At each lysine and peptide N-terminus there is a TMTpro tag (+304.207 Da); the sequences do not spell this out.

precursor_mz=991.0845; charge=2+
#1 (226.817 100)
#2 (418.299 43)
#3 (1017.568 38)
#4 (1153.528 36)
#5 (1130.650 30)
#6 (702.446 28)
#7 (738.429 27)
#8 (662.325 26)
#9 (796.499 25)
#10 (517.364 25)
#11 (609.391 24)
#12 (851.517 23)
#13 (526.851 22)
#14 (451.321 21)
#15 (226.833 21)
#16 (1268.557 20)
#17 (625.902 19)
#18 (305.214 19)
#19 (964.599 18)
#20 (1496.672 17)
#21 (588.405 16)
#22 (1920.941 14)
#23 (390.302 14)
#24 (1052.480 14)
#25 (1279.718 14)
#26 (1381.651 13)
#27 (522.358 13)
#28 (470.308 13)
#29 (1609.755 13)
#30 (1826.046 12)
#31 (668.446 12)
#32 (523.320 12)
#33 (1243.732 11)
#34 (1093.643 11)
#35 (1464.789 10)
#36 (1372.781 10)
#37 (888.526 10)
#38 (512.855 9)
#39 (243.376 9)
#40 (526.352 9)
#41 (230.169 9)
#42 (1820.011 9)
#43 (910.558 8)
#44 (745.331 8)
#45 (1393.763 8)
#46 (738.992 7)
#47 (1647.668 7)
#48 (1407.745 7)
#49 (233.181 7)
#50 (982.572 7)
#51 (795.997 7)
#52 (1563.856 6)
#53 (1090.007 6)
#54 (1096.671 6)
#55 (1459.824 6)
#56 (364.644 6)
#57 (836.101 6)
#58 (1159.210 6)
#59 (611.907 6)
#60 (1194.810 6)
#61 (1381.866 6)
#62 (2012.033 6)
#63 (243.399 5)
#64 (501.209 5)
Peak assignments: 305.214 tag ion, 390.302 a1, 418.299 b1, 451.321 y1, 501.209 internal ANWE, 517.364 b2, 522.358 y2, 588.405 b3, 609.391 y3, 702.446 b4, 738.429 y4, 851.517 y5, 888.526 b5, 964.599 y6, 982.572 prec-NH3^2, 1017.568 b6, 1093.643 y7, 1130.650 b7, 1243.732 b8, 1279.718 y8, 1372.781 b9, 1393.763 y9, 1459.824 b10, 1464.789 y10, 1563.856 y11
Leading candidate: IVANWEIIESAK
Est. probability: 99%
Other contenders: none
Mods: only the fixed ones
Formula: C79[13C]14H151N17[15N]4O25
Monoisotopic mass: 1980.1541 Da
Intensity explained: 45%
Bonds covered: 11 of 11
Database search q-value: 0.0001
Protein match: ABC transporter, substrate binding protein (appA, Q6ML31)
Residues: 99-110
Precursor neutral mass: 1980.154 Da

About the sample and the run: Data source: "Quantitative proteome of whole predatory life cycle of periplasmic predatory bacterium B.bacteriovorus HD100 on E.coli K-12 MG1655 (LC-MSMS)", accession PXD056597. Sample origin: Bdellovibrio bacteriovorus HD100. Recorded for this sample: strain: HD100 and K-12 MG1655; material: cell pellet; genotype: wild type; medium: Ca/HEPES buffer. Protease used: trypsin. What were the spectra measured on? Orbitrap Fusion Lumos.